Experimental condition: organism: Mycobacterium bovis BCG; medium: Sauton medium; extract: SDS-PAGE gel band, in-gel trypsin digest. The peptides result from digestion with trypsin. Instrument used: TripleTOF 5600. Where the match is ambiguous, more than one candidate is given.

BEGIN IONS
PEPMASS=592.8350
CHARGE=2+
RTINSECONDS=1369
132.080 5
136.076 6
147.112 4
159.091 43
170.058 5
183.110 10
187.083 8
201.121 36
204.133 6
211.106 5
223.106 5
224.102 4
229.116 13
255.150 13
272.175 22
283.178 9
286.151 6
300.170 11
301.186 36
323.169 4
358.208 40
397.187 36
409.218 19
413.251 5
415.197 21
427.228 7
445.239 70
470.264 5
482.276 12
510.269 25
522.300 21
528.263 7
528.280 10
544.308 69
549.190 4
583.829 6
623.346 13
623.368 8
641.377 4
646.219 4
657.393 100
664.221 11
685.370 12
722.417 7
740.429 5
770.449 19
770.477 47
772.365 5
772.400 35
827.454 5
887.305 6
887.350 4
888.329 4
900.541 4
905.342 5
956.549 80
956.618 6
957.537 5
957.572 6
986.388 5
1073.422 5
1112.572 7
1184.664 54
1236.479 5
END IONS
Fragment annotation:
147.112  y1 +K
204.133  y2 +G
301.186  y3 +P
358.208  y4 +G
445.239  y5 +S
544.308  y6 +V
657.393  y7 +L
770.477  y8 +L
956.549  y9 +W
229.116  b2 +EV
415.197  b3 +W
528.280  b4 +L
740.429  b6 +LV
827.454  b7 +S
283.178  y3-H2O
427.228  y5-H2O
470.264  y9-NH3^2
211.106  b2-H2O
397.187  b3-H2O
510.269  b4-H2O
623.346  b5-H2O
722.417  b6-H2O
201.121  a2
583.829  precursor-H2O^2
1184.664  precursor
272.175  int WL-CO
286.151  int VW
300.170  int WL
413.251  int WLL
159.091  imm. W
957.537  y9 iso1
Peptide candidates:
- EVWLLVSGPGK [almost certain, 99%]
Formula: C56H89N13O15 | Calculated monoisotopic mass: 1183.6601 Da | Error: -3.9 ppm | Matched intensity: 74% | Neutral mass: 1183.655 Da | Order taken from the database: E1-V2